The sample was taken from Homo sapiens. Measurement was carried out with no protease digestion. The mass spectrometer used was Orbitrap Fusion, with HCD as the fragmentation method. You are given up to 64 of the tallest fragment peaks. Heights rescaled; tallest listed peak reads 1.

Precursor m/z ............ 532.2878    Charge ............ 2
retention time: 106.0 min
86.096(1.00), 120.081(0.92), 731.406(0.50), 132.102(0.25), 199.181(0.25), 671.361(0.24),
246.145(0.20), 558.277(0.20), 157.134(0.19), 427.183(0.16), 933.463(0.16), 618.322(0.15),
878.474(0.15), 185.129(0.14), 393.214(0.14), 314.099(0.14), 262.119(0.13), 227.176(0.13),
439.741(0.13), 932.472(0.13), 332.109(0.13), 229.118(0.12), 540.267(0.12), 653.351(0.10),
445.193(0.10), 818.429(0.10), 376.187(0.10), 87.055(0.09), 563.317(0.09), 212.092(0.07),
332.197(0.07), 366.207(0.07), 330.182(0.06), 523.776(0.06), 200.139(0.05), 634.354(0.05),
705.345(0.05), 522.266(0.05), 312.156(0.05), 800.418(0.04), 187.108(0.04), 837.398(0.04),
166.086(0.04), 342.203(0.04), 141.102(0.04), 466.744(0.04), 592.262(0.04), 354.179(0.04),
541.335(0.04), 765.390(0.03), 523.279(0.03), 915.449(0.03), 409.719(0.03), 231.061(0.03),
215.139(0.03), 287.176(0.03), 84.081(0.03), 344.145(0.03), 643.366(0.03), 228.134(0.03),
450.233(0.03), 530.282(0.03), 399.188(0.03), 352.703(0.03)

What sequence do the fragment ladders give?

The precursor has m/z 532.2878 and charge 2+, which gives a neutral mass of 1062.561 Da.

The y series goes from the C-terminus, and its starting value is water plus a proton (19.018):
y1 132.102: +113.084 = L/I
y2 246.145: +114.043 = N
y3 393.214: +147.069 = F
y? 837.398: +444.184 = a stretch of undetermined residues
The last y ion falls 226.17 short of MH+, which corresponds to perhaps L/I + L/I

b-ion ladder, read starting at the N-terminus, from a single proton (1.007):
b2 227.176: +226.169 = perhaps L/I + L/I
b3 342.203: +115.027 = D
b5 558.277: +216.074 = perhaps C + L/I, or D + T, or E + S (order unknown)
b6 671.361: +113.084 = L/I
b7 818.429: +147.068 = F
b8 932.472: +114.043 = N
How far from the last b ion to MH+ minus water? 113.09 = L/I

Combined: [gap 226.169]D[gap 216.074]LFNL. These steps give only the mass of each gap. Any L could be I.

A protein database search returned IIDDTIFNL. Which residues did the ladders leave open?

The gap of 226.169 is II, calculated 226.168.
The gap of 216.074 is DT, calculated 216.075.
Its calculated mass is 1062.560 Da, and the precursor gives 1062.561.

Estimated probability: 99%
Ion assignments:
132.10  y1
246.15  y2
393.21  y3
837.40  y7
227.18  b2
342.20  b3
558.28  b5
671.36  b6
818.43  b7
932.47  b8
228.13  y2-H2O
229.12  y2-NH3
376.19  y3-NH3
705.35  y6-NH3
933.46  y8-NH3
540.27  b5-H2O
653.35  b6-H2O
800.42  b7-H2O
915.45  b8-NH3
199.18  a2
530.28  a5
643.37  a6
523.28  precursor-H2O^2
523.78  precursor-NH3^2
215.14  int. TI
231.06  int. DD
262.12  int. FN
314.10  int. DDT-H2O
332.11  int. DDT
344.15  int. IDD
445.19  int. IDDT
86.10  imm. L/I
87.06  imm. N
120.08  imm. F